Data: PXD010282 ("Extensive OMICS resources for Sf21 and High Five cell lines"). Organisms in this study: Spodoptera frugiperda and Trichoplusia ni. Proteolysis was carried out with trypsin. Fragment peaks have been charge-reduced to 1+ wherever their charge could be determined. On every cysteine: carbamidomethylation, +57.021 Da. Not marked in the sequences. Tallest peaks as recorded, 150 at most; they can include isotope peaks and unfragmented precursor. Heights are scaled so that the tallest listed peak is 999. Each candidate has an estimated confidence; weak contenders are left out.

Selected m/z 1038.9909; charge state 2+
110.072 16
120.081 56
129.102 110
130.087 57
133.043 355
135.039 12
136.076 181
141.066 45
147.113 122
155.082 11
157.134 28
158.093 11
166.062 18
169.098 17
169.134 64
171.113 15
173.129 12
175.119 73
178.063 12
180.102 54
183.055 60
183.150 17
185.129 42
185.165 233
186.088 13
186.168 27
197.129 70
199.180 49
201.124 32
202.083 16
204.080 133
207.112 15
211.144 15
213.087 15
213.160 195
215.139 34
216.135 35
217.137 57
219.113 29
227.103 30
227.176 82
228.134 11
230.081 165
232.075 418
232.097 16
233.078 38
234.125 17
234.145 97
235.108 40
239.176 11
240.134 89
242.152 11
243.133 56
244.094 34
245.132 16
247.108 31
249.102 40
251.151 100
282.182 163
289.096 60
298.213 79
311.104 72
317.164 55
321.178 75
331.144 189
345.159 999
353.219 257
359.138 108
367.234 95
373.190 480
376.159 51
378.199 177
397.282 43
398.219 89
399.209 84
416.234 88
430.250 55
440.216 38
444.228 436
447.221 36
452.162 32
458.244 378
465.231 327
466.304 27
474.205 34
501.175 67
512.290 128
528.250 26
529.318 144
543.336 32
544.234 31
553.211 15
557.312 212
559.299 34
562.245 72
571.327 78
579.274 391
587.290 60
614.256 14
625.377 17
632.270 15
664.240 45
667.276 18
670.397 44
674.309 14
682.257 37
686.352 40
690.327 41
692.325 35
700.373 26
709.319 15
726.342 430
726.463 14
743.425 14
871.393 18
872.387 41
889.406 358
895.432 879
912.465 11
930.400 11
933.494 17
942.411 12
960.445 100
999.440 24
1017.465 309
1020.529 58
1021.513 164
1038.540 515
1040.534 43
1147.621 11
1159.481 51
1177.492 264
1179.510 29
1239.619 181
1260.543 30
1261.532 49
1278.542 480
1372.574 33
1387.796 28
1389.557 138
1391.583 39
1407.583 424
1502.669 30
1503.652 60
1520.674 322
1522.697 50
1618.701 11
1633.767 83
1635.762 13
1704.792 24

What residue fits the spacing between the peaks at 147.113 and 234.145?
Difference 87.032, in line with serine (S) (residue mass 87.032).

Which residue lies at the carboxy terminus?
K = lysine.

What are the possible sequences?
{"LVCALLETCGAYFNSGSSK": "99%"}

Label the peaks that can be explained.
120.081 immonium F, 129.102 y1-H2O, 130.087 y1-NH3, 133.043 immonium C(cam), 136.076 immonium Y, 147.113 y1, 157.134 internal AL-CO, 185.129 internal AL, 185.165 a2, 186.168 a2 isotope, 199.180 internal LL-CO, 202.083 internal NS, 204.080 internal CA-CO, 207.112 internal AY-CO, 213.160 b2, 215.139 internal LE-CO, 216.135 y2-H2O, 227.176 internal LL, 232.075 internal CA, 233.078 internal CA isotope, 234.145 y2, 235.108 internal AY, 243.133 internal LE, 289.096 internal CGA, 298.213 internal ALL, 321.178 y3, 331.144 internal VCA, 345.159 internal CAL, 373.190 b3, 378.199 y4, 416.234 a4, 444.228 b4, 447.221 y5-H2O, 452.162 internal CGAY, 458.244 internal CALL, 465.231 y5, 529.318 a5, 557.312 b5, 562.245 y6-NH3, 579.274 y6, 670.397 b6, 709.319 y7-NH3, 726.342 y7, 871.393 y8-H2O, 872.387 y8-NH3, 889.406 y8, 960.445 y9, 1017.465 y10, 1159.481 y11-H2O, 1177.492 y11, 1260.543 y12-H2O, 1278.542 y12, 1407.583 y13, 1502.669 y14-H2O, 1503.652 y14-NH3, 1520.674 y14, 1633.767 y15, 1704.792 y16

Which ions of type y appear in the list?
y1, y2, y3, y4, y5, y6, y7, y8, y9, y10, y11, y12, y13, y14, y15 and y16.

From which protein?
Regulator of nonsense transcripts 2 (LOC118273613, A0A9R0DAW7, Spodoptera frugiperda), residues 798 to 816; number of other genes with the same peptide: 2.

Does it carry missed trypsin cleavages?
Count: 0.